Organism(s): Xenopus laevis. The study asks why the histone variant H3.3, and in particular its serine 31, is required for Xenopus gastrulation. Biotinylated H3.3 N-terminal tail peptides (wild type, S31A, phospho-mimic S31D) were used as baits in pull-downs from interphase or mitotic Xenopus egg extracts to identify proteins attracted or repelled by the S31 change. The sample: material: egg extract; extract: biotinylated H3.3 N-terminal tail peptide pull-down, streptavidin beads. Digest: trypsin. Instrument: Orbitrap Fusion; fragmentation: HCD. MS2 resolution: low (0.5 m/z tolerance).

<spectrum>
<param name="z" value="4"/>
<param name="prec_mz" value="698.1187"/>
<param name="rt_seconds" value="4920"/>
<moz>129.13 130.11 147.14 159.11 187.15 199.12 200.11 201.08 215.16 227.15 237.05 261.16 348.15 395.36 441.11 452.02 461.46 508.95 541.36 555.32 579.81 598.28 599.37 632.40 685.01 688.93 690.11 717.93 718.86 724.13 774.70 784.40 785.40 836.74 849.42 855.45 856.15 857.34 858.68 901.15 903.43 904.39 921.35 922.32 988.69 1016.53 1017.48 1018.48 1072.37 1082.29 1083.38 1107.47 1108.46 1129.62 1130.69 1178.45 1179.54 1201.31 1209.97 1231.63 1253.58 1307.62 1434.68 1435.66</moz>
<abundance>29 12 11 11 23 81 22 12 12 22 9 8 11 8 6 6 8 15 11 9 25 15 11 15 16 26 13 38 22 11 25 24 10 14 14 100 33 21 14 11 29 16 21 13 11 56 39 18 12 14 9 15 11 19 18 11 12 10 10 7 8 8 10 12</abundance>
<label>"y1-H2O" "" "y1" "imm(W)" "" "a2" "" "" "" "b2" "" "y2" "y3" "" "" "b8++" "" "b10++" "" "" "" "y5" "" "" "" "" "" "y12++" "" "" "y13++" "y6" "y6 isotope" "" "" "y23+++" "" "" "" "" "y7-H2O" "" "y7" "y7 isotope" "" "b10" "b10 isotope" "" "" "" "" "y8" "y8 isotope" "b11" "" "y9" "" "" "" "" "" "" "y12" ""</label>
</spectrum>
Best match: IISFVREGGGLLIGAQAWHWSYSNK
P(correct): 0.99
Next best: none found
Molecular formula: C130H193N35O34
Theoretical neutral mass: 2788.4449 Da
Share of listed intensity explained: 54%
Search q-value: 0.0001
From protein: TRPM8 channel-associated factor homolog (LOC108711268, A0A1L8GZZ1)
Neutral mass: 2788.446 Da